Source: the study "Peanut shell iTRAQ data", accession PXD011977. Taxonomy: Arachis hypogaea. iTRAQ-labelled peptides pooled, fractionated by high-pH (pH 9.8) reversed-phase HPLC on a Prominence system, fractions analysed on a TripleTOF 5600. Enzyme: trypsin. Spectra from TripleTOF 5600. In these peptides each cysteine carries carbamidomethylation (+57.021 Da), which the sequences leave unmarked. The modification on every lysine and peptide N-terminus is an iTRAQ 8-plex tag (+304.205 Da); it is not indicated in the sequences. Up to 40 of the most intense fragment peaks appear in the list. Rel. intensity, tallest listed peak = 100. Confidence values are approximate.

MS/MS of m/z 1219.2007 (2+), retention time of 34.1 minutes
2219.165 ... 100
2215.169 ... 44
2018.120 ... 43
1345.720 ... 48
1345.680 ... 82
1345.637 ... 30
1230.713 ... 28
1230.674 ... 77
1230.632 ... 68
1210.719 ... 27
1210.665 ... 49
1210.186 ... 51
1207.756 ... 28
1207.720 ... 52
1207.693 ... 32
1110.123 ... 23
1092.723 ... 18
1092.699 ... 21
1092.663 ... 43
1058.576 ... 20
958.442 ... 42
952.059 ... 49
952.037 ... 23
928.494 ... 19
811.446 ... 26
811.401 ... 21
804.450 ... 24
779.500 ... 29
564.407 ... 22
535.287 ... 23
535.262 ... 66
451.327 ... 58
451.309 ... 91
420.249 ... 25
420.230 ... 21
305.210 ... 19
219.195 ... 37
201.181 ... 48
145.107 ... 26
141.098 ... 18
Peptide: DDLRLPTDDSLLSQIK (confidence 90%)
Modified residues: only the fixed ones
Molecular formula: C92[13C]14H181N27[15N]2O35
Calculated mass: 2436.3685 Da
Intensity explained: 38%
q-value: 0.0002
Precursor neutral mass: 2436.387 Da
Stretches of unproven order: L3-R4, L5-D8, S10-L12, S13-Q14, I15-K16
Labelled peaks:
564.407: y2 +IK
779.500: y4 +SQ
1092.699: y7 +SLL
1207.720: y8 +D
952.059: y14++
2018.120: y15 +D
535.262: b2 +DD
804.450: b4 +LR
1230.674: b8
1345.680: b9 +D
928.494: b14-H2O++
1210.186: prec-H2O++
1210.665: prec-NH3++
305.210: intact tag